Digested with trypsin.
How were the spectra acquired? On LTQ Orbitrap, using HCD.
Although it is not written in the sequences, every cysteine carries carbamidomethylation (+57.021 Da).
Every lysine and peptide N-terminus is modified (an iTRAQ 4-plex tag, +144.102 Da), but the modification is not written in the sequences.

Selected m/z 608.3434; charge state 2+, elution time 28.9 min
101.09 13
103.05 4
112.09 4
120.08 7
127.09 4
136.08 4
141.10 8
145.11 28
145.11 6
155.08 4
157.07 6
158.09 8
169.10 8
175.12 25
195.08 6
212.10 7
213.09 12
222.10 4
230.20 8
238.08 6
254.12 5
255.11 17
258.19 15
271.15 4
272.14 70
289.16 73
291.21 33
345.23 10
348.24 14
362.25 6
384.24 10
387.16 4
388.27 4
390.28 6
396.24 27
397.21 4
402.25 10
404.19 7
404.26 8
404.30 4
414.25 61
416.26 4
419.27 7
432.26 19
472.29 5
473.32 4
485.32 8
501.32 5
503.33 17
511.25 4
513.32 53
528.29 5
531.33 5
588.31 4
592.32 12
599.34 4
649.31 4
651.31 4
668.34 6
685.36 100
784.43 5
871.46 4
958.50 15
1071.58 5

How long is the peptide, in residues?
Peptide length = 10 residues.

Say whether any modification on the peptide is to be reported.
Yes - deamidation on N8.

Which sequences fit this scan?
ISSVPAIN[Deamidated]NR - 0.99

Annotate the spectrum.
| m/z | ion |
|---|---|
| 112.09 | immonium R-NH3 |
| 141.10 | internal-PA-CO |
| 145.11 | cleaved tag |
| 158.09 | y1-NH3+ |
| 169.10 | internal-PA |
| 175.12 | y1+ |
| 230.20 | a1+ |
| 258.19 | b1+ |
| 271.15 | y2-H2O+ |
| 272.14 | y2-NH3+ |
| 289.16 | y2+ |
| 345.23 | b2+ |
| 387.16 | y3-NH3+ |
| 397.21 | internal-PAIN[Deamidated] |
| 404.19 | y3+ |
| 404.26 | a3+ |
| 414.25 | b3-H2O+ |
| 432.26 | b3+ |
| 503.33 | a4+ |
| 511.25 | internal-PAIN[Deamidated]N |
| 513.32 | b4-H2O+ |
| 531.33 | b4+ |
| 588.31 | y5+ |
| 599.34 | prec-H2O++ |
| 668.34 | y6-NH3+ |
| 685.36 | y6+ |
| 784.43 | y7+ |
| 871.46 | y8+ |
| 958.50 | y9+ |

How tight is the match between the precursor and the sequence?
The computed m/z is 608.3443; the error is therefore -1.5 ppm.

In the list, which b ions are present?
b1, b2, b3 and b4.

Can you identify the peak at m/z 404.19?
At m/z 404.19: y3+, corresponding to the last 3 residues (NNR), charge 1+.